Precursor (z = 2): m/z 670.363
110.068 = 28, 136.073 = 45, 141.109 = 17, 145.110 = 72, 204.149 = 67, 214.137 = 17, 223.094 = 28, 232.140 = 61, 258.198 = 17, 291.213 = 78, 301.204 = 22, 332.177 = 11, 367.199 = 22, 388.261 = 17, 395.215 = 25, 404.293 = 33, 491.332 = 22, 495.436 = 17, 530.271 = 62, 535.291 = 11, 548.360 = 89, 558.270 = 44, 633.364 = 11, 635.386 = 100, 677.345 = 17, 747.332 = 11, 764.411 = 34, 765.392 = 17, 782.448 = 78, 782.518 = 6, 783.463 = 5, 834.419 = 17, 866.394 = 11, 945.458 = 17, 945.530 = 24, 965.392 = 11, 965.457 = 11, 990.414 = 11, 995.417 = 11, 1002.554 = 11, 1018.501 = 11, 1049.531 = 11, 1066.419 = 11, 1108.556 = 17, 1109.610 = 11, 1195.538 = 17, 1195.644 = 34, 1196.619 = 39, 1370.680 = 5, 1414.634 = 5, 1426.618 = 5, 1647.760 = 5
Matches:
- [iTRAQ4plex]-SYYFSGSLK[iTRAQ4plex]: 99%
PTMs: an iTRAQ 4-plex tag on the N-terminus and an iTRAQ 4-plex tag on K9
Calculated monoisotopic mass: 1338.7063 Da
Intensity explained: 53%
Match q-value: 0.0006
Observed mass: 1338.711 Da
Fragment ions:
291.213,y1
404.293,y2
491.332,y3
548.360,y4
635.386,y5
782.448,y6
945.530,y7
232.140,b1
558.270,b3
204.149,a1
530.271,a3
145.110,cleaved tag

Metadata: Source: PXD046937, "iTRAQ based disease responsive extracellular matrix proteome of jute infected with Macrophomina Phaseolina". The sample material stems from Corchorus olitorius. Recorded for this sample: run type: fraction series; material: seedling extracellular matrix; extract: CaCl2-extracted cell wall proteins; itraq mix: uninfected control (114), Macrophomina phaseolina infected 24 h (115), 48 h (116), 96 h (117); fraction: SCX fraction 1. Protease: trypsin. Acquisition instrument: TripleTOF 6600.